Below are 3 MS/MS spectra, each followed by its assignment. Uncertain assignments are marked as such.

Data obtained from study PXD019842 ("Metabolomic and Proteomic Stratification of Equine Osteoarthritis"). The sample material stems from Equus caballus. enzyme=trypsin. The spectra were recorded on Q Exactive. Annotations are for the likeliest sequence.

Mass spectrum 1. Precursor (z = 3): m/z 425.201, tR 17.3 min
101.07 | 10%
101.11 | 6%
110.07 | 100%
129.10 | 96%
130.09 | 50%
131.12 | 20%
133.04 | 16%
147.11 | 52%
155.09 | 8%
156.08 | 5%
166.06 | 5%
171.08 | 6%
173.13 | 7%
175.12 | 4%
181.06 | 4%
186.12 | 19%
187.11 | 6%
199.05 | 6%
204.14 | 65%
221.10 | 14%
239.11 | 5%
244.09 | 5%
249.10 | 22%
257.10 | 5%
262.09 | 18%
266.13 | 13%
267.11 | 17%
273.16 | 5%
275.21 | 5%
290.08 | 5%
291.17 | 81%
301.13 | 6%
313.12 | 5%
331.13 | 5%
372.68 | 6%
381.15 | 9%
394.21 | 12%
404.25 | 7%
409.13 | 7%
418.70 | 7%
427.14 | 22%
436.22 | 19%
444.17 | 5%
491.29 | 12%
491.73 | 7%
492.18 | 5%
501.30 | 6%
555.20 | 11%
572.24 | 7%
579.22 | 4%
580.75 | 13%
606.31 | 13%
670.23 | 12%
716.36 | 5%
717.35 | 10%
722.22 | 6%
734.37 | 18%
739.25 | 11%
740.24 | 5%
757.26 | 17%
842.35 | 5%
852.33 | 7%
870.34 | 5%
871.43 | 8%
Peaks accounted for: {"imm Q": 101.07, "imm K": 101.11, "imm H": 110.07, "y1-H2O": 129.10, "y1-NH3": 130.09, "imm C(cam)": 133.04, "y1": 147.11, "y2-H2O": 186.12, "y2-NH3": 187.11, "y2": 204.14, "int(EH-CO)": 239.11, "int(QD)": 244.09, "int(EH-H2O)": 249.10, "int(C[Carbamidomethyl]E-CO)": 262.09, "int(HQ)": 266.13, "int(EH)": 267.11, "y3-H2O": 273.16, "int(C[Carbamidomethyl]E)": 290.08, "y3": 291.17, "int(QDS-H2O)": 313.12, "int(QDS)": 331.13, "int(HQD)": 381.15, "y4": 404.25, "int(C[Carbamidomethyl]EH-H2O)": 409.13, "int(C[Carbamidomethyl]EH)": 427.14, "y8²⁺": 436.22, "y5": 491.29, "y9-H2O²⁺": 491.73, "int(C[Carbamidomethyl]EHQ)": 555.20, "y10-NH3²⁺": 572.24, "y10²⁺": 580.75, "y6": 606.31, "y7-H2O": 716.36, "y7-NH3": 717.35, "y7": 734.37, "a7": 842.35, "b7-H2O": 852.33, "b7": 870.34, "y8": 871.43}
Putative peptide: IC[Carbamidomethyl]EHQDSISGK
Probability: 99%
Could also be: none found
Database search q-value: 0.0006
Residues the ladder does not order: C2-E3

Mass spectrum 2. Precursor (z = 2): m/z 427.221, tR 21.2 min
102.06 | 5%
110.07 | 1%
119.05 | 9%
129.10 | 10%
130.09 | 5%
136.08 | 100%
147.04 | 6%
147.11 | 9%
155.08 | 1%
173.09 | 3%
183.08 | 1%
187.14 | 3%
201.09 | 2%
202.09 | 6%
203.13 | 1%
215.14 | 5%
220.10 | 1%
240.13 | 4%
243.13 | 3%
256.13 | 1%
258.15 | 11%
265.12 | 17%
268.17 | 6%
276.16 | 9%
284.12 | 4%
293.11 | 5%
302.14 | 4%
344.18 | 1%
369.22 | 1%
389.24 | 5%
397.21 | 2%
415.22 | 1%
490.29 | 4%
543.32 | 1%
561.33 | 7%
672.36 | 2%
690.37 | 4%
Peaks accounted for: {"imm E": 102.06, "y1-H2O": 129.10, "y1-NH3": 130.09, "imm Y": 136.08, "y1": 147.11, "int(AT-H2O)": 155.08, "int(AT)": 173.09, "int(EA-H2O)": 183.08, "int(TL-CO)": 187.14, "int(EA)": 201.09, "int(TL)": 215.14, "int(LE)": 243.13, "y2-H2O": 258.15, "a2": 265.12, "y2": 276.16, "int(EAT-H2O)": 284.12, "b2": 293.11, "int(EAT)": 302.14, "int(TLE)": 344.18, "y3": 389.24, "int(EATL)": 415.22, "y4": 490.29, "y5-H2O": 543.32, "y5": 561.33, "y6-H2O": 672.36, "y6": 690.37}
Putative peptide: YEATLEK
Probability: 99%
Could also be: none found
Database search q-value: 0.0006
Residues the ladder does not order: none

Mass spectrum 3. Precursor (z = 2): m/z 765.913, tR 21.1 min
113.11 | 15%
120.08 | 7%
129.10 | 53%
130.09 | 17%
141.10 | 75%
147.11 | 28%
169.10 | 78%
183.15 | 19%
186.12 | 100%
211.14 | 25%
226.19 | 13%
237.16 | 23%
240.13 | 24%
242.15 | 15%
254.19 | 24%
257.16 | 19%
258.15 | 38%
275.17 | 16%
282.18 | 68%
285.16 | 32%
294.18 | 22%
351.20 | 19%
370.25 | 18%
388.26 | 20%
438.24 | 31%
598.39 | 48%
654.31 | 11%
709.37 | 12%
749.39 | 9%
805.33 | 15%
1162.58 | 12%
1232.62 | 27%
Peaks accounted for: {"y1-H2O": 129.10, "y1-NH3": 130.09, "y1": 147.11, "y2-H2O": 257.16, "y2-NH3": 258.15, "y2": 275.17, "b2-NH3": 282.18, "b3": 370.25, "y3": 388.26, "y5": 598.39, "y11²⁺": 709.37, "b6": 805.33, "y10": 1232.62}
Putative peptide: LK[Carbamidomethyl]AC[Carbamidomethyl]C[Carbamidomethyl]DKPLLQK
Probability: 60%
Could also be: [Carbamidomethyl]-LKAC[Carbamidomethyl]C[Carbamidomethyl]DKPLLQK (prob. 30%)
Localization is not certain.